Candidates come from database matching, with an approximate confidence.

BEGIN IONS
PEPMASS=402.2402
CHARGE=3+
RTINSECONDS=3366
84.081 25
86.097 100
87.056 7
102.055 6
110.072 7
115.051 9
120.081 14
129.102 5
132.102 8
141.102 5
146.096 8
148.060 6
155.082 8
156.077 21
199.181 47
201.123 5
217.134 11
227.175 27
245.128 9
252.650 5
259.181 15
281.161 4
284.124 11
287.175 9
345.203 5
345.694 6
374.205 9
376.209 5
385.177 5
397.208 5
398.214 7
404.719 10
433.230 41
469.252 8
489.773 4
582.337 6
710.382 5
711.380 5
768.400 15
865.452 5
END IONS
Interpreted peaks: 156.077 -> y_1; 398.214 -> y_2; 469.252 -> y_3; 582.337 -> y_4; 711.380 -> y_5; 768.400 -> y_6; 865.452 -> y_7; 433.230 -> y_7++; 489.773 -> y_8++; 227.175 -> b_2; 199.181 -> a_2; 155.082 -> int. PG; 284.124 -> int. PGE; 397.208 -> int. LPGE; 710.382 -> int. PGELAK(+114.04); 86.097 -> imm L/I; 102.055 -> imm E; 110.072 -> imm H
Candidate peptides:
  LILPGELAK(+114.04)H, probability 50%
  LLLPGELAK(+114.04)H, probability 50%

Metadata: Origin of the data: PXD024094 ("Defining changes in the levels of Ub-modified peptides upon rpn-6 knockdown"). This sample is of Caenorhabditis elegans origin. Recorded for this sample: material: whole worms; genotype: wild type; time: day 5 of adulthood; extract: diGly (K-ε-GG) peptide enrichment; treatment: rpn-6 RNAi. Digestion of the proteins employed trypsin. Tandem mass spectra were obtained on Q Exactive HF by means of HCD fragmentation.